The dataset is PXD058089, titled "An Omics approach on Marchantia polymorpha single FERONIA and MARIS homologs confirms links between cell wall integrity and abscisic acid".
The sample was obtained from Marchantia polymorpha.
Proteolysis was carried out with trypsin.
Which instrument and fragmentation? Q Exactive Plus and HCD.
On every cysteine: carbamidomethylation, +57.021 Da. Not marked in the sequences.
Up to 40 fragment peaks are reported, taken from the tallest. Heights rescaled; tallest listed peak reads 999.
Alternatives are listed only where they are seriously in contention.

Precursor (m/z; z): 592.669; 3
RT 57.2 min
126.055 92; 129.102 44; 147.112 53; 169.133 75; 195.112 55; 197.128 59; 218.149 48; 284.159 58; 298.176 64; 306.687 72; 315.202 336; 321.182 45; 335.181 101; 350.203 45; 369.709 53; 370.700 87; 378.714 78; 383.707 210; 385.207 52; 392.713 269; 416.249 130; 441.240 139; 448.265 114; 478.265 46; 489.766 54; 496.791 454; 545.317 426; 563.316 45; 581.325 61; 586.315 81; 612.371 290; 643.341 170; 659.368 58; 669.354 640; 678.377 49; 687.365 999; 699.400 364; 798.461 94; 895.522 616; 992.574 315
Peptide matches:
1) KGLTDATPPPVSPVTPAK, 99%
Molecular formula: C80H134N20O25 | Theoretical neutral mass: 1774.9829 Da | Matched intensity: 90% | Bond coverage: 11 of 17 | Order not fixed by the main ion series: K1-A6, P13-V14
Peak assignments: 147.112 is y1 +K, 218.149 is y2 +A, 315.202 is y3 +P, 416.249 is y4 +T, 612.371 is y6 +PV, 306.687 is y6²⁺, 699.400 is y7 +S, 350.203 is y7²⁺, 895.522 is y9 +PV, 448.265 is y9²⁺, 992.574 is y10 +P, 496.791 is y10²⁺, 545.317 is y11²⁺ +P, 586.315 is b6, 687.365 is b7 +T, 392.713 is b8²⁺ +P, 441.240 is b9²⁺ +P, 489.766 is b10²⁺ +P, 129.102 is y1-H2O, 298.176 is y3-NH3, 669.354 is b7-H2O, 335.181 is b7-H2O²⁺, 383.707 is b8-H2O²⁺, 659.368 is a7, 169.133 is PV-CO internal, 195.112 is PP internal, 197.128 is PV internal, 284.159 is PVS internal, 385.207 is SPVT internal, 478.265 is PPPVS internal, 581.325 is PVSPVT internal